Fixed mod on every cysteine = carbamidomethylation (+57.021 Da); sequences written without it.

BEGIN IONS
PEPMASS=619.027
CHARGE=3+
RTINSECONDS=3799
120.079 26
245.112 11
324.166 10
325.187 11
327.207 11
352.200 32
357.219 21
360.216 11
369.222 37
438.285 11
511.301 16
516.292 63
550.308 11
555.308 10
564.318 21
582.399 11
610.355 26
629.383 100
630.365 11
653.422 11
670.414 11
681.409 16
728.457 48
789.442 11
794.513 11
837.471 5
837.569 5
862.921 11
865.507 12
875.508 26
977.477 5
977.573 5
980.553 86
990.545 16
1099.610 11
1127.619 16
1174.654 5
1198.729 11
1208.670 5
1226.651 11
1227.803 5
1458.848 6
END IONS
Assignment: SLRPGVAIADFVIFPPR
Probability correct: 0.99
PTMs: none | Elemental formula: C88H139N23O21 | Explained intensity: 79%
Ions assigned: imm F (120.079), int. PGVA (325.187), y3-NH3 (352.200), b3 (357.219), y3 (369.222), b5 (511.301), y4 (516.292), b11-H2O(2+) (555.308), b11(2+) (564.318), b6 (610.355), y5 (629.383), b13(2+) (670.414), b7 (681.409), y6 (728.457), b8 (794.513), b9 (865.507), y7 (875.508), b10 (980.553), y8 (990.545), b11 (1127.619), y10 (1174.654), b12-H2O (1208.670), b12 (1226.651)

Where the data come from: The protease here was trypsin.